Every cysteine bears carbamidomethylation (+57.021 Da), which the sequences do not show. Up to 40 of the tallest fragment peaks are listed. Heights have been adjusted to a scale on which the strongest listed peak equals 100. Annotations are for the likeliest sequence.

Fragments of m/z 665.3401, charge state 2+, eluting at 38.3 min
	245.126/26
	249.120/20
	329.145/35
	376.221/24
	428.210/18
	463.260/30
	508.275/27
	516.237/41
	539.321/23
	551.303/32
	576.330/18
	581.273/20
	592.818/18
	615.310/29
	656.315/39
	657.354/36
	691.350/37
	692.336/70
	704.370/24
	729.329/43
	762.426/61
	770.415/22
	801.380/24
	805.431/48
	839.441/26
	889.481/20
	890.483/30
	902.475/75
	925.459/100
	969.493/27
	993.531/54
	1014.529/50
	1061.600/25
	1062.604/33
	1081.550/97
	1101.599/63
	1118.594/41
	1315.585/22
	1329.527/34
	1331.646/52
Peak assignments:
  376.221 y3 +QTK
  463.260 y4 +S
  576.330 y5 +L
  691.350 y6 +D
  925.459 y8 +SF
  1081.550 y10 +GV
  249.120 b2 +TF
Shortlist:
1. TFGVSFDLSQTK (very strong, 99%)
Formula: C60H92N14O20; Explained intensity: 22%; Backbone bonds with an ion: 6 of 11; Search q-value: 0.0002; Taxon: Caulobacter vibrioides; Measured neutral mass: 1328.666 Da

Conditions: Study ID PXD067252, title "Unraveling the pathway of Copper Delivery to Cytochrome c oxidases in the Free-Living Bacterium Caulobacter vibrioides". Source species: Caulobacter vibrioides NA1000. Sample conditions: strain: NA1000; material: whole cells. Proteins were cut into peptides with trypsin. Instrument | timsTOF Pro.